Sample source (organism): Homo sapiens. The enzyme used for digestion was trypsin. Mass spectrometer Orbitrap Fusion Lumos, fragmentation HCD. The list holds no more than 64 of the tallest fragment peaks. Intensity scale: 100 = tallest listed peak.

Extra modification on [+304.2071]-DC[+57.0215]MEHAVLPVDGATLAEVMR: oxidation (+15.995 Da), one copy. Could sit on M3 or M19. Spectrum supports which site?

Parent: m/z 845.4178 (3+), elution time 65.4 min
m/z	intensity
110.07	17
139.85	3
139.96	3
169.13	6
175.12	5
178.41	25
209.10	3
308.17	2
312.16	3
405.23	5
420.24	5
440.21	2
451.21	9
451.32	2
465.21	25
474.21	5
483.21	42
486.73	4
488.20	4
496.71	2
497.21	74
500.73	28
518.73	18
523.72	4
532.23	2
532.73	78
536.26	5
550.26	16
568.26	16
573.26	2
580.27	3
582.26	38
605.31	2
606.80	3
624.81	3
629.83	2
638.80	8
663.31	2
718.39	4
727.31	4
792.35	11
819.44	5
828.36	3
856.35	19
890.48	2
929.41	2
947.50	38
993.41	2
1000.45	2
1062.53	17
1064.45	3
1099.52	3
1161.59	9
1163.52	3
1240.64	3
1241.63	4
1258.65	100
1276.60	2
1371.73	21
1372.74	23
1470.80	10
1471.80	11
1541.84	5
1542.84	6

M3 accounts for b5++ at 497.21, b6++ at 532.73 and y12+ at 1258.65, which M19 cannot do. The modification is assigned to M3: [+304.2071]-DC[+57.0215]M[+15.9949]EHAVLPVDGATLAEVMR.

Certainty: 99%
Annotated peaks:
imm H	110.07
y1+	175.12
internal HA	209.10
internal HAV	308.17
internal PVD	312.16
y3+	405.23
b1+	420.24
internal PVDGA	440.21
b5-H2O++	488.20
b5++	497.21
b6-H2O++	523.72
b6++	532.73
b7-H2O++	573.26
b2+	580.27
b7++	582.26
y5+	605.31
y12++	629.83
b8++	638.80
b3-CH4SO+	663.31
y6+	718.39
b3+	727.31
b4-CH4SO+	792.35
y7+	819.44
a4+	828.36
b4+	856.35
y8+	890.48
b5-CH4SO+	929.41
y9+	947.50
b5+	993.41
b6-CH4SO+	1000.45
y10+	1062.53
b6+	1064.45
b7-CH4SO+	1099.52
y11+	1161.59
b7+	1163.52
y12-H2O+	1240.64
y12-H2O+ iso1	1241.63
y12+	1258.65
b8+	1276.60
y13+	1371.73
y13+ iso1	1372.74
y14+	1470.80
y14+ iso1	1471.80
y15+	1541.84
y15+ iso1	1542.84